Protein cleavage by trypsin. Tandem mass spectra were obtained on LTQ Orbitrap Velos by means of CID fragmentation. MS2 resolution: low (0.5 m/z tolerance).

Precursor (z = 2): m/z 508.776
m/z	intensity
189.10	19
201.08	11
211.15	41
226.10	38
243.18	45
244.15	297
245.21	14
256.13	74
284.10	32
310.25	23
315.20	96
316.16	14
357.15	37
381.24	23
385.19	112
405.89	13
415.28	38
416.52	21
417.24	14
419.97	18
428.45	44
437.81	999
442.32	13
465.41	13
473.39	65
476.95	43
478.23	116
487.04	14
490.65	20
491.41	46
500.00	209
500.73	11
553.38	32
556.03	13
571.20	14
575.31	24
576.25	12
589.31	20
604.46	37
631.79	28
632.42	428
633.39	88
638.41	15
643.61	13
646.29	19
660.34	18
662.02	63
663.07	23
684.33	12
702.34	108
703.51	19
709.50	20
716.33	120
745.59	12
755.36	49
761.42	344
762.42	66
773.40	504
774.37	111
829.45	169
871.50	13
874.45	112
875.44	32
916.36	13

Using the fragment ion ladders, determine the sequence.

Precursor at m/z 508.776 and 2+, hence neutral mass 1015.537 Da.

y ladder from the C-terminus, baseline water + proton = 19.018:
y2 244.15: +225.13 = possibly K/Q + P (order not shown)
y3 315.20: +71.05 = A
y5 575.31: +260.11 = possibly E + M, or F + L/I, or L/I + M(+15.99), or P + Y (order not shown)
y6 632.42: +57.11 = G
y7 761.42: +129.00 = E
y8 874.45: +113.03 = L/I
The gap from the last y ion to the whole peptide (MH+) is 142.09, which corresponds to a mass that would fit A + A

b ladder, starting at 1.007 for a proton, read from the N-terminus:
b(n) 256.13: +255.12 = possibly R + V (order not shown)
b(n) 385.19: +129.06 = E
b(n) 702.34: +317.15 = possibly M + W (order not shown)
b(n) 773.40: +71.06 = A
From the final b ion to the whole peptide (MH+ minus water): 225.13 = possibly K/Q + P (order not shown)

Partial sequence: [142.09 Da]LEG[260.11 Da]A[225.13 Da]. Each L may be isoleucine.

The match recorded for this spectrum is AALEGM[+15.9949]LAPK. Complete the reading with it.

AA weighs 142.074, for the gap of 142.09.
M[+15.9949]L weighs 260.119, for the gap of 260.11.
PK weighs 225.148, for the gap of 225.13.
The whole peptide comes to 1015.537 Da, against 1015.537 measured.

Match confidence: high
Peak identities: 226.10 (y2-H2O), 244.15 (y2), 256.13 (b3), 315.20 (y3), 357.15 (a4), 381.24 (y7^2), 385.19 (b4), 437.81 (y8^2), 473.39 (y9^2), 500.00 (p-H2O^2), 575.31 (y5), 632.42 (y6), 633.39 (y6 13C), 702.34 (b7), 703.51 (b7 13C), 755.36 (b8-H2O), 761.42 (y7), 762.42 (y7 13C), 773.40 (b8), 774.37 (b8 13C), 874.45 (y8), 875.44 (y8 13C)